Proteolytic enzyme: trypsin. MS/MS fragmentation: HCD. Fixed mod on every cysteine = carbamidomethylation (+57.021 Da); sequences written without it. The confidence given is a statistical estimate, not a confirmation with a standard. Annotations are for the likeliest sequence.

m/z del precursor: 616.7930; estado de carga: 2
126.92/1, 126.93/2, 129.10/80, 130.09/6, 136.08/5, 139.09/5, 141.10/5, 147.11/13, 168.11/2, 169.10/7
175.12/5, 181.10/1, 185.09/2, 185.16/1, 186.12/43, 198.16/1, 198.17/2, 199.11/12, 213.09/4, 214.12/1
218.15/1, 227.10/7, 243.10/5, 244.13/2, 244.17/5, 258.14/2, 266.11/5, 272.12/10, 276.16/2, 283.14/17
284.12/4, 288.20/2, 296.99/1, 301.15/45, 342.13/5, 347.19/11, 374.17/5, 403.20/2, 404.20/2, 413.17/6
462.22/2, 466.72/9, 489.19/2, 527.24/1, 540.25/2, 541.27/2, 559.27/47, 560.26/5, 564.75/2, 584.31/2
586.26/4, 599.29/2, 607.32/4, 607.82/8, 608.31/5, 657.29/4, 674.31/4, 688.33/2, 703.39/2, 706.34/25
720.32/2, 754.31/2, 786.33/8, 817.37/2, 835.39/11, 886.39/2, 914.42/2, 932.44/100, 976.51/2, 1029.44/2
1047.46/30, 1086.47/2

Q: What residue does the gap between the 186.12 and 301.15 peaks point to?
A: The gap amounts to 115.03; the matching residue is aspartate (D) at residue mass 115.03.

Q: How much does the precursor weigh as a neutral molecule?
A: Neutral mass = 2 × (m/z − 1.00728) = 1231.571 Da.

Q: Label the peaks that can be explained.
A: 129.10 y1-H2O, 130.09 y1-NH3, 147.11 y1, 168.11 b2-H2O, 169.10 b2-NH3, 185.09 internal DP-CO, 186.12 b2, 199.11 internal PE-CO, 213.09 internal DP, 227.10 internal PE, 244.13 internal KD, 258.14 y2-H2O, 276.16 y2, 283.14 b3-H2O, 284.12 b3-NH3, 301.15 b3, 342.13 internal DPE, 347.19 y3, 374.17 internal PEF, 413.17 internal PDAE, 462.22 y4, 466.72 y8++, 489.19 internal DPEF, 527.24 b5, 541.27 y5-H2O, 559.27 y5, 657.29 b6-NH3, 674.31 b6, 688.33 y6-H2O, 706.34 y6, 817.37 y7-H2O, 835.39 y7, 886.39 b8, 914.42 y8-H2O, 932.44 y8, 1029.44 y9-H2O, 1047.46 y9, 1086.47 b10

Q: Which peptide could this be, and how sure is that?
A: {"GKDPEFPDAEK": 0.99}

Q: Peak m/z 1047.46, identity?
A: Peak at m/z 1047.46, assigned y9: the last 9 residues (DPEFPDAEK), charge 1+.